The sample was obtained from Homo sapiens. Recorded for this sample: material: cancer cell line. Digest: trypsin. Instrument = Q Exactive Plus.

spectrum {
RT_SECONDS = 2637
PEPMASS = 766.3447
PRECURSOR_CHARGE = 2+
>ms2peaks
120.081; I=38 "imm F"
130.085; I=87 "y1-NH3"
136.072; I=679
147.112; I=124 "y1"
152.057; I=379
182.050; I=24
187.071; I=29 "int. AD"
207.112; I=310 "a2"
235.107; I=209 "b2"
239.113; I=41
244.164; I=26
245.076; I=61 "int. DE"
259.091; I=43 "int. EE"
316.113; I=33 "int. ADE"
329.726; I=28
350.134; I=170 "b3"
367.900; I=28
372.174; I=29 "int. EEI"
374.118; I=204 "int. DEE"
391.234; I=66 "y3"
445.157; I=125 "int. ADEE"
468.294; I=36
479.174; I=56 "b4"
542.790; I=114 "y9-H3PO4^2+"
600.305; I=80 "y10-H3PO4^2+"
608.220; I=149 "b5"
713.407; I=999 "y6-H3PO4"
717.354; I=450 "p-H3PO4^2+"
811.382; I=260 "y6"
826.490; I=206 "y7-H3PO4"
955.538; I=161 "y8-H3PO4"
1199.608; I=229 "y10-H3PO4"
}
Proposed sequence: YADEEIPRS(+79.97)PFK (99%)
Molecular formula: C66H99N16O24P; Mass error: -0.5 ppm; Explained intensity: 77%; Cleavages seen: 7 of 11; Protein match: Filamin-B (FLNB, O75369); Residues the ladder does not order: Y1-A2, P7-S9, P10-F11